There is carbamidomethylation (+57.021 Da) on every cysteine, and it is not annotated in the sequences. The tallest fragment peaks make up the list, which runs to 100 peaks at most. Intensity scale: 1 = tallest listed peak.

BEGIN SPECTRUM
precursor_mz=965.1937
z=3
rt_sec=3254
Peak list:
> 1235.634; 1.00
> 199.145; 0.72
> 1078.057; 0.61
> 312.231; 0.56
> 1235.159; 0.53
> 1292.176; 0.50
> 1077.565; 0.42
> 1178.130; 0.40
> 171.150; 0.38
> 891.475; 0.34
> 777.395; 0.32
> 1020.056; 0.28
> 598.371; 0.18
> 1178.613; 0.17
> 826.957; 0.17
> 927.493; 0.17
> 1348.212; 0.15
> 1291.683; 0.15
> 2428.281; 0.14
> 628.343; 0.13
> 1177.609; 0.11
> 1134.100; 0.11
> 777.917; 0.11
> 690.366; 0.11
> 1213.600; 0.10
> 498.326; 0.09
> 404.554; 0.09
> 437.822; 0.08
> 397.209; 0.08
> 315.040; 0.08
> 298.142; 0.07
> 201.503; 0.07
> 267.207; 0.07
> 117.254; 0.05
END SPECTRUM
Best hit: VVLLDSLDSVAEVNLDEQDKITPKPR
How sure: 0.90
Modified residues: none | Molecular formula: C126H213N33O44 | Theoretical neutral mass: 2892.5444 Da | Mass error: +5.1 ppm | Share of listed intensity explained: 48% | Source protein: Centrosomal protein of 162 kDa (CEP162, Q5TB80) | Position in protein: 240-265 | Precursor neutral mass: 2892.559 Da
Peak identities: a2 171.150; b2 199.145; b3 312.231; y5 598.371; y14(2+) 826.957; y15(2+) 891.475; y18(2+) 1020.056; y19(2+) 1077.565; y20(2+) 1134.100; y21(2+) 1177.609; y22(2+) 1235.159; y23(2+) 1291.683; y24(2+) 1348.212

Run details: Sample origin: Homo sapiens. Which fragmentation method? HCD.